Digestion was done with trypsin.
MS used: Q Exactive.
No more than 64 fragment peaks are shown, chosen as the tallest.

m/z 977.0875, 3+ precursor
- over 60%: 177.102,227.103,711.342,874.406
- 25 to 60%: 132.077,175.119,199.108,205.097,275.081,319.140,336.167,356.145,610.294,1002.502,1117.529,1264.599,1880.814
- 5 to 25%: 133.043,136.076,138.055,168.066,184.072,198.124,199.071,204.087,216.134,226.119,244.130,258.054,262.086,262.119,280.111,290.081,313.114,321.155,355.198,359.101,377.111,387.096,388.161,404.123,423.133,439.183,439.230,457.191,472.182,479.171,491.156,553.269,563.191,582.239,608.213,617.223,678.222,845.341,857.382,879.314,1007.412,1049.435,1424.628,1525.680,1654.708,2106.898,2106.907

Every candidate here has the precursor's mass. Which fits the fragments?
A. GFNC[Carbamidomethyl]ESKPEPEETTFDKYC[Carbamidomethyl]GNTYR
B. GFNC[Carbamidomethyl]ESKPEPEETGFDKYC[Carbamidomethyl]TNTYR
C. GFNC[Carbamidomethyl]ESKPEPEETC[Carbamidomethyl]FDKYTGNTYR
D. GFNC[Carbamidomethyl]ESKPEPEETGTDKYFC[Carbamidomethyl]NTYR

Choose C, GFNC[Carbamidomethyl]ESKPEPEETC[Carbamidomethyl]FDKYTGNTYR. Matching the b and y ions to the spectrum gives 14 for A, 13 for B, 19 for C and 13 for D.

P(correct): 99%
Fragment ions:
mz,ion
133.043,C(cam) immonium
136.076,Y immonium
175.119,y1
177.102,a2
198.124,int(SK-H2O)
199.108,int(PE-CO)
205.097,b2
216.134,int(SK)
227.103,int(PE)
244.130,int(DK)
262.086,int(TC[Carbamidomethyl])
262.119,int(FN)
275.081,int(NC[Carbamidomethyl])
290.081,int(C[Carbamidomethyl]E)
319.140,b3
321.155,y2-NH3
355.198,int(KPE)
356.145,int(EPE)
359.101,int(C[Carbamidomethyl]ES-H2O)
377.111,int(C[Carbamidomethyl]ES)
404.123,int(NC[Carbamidomethyl]E)
423.133,int(C[Carbamidomethyl]FD)
439.230,y3
457.191,int(PEET)
479.171,b4
491.156,int(NC[Carbamidomethyl]ES)
553.269,y4
582.239,int(PEPEE)
608.213,b5
610.294,y5
617.223,int(PEETC[Carbamidomethyl])
678.222,b6-NH3
711.342,y6
857.382,y7-NH3
874.406,y7
1002.502,y8
1049.435,b9
1117.529,y9
1264.599,y10
1424.628,y11
1525.680,y12
1654.708,y13
1880.814,y15
2106.907,y17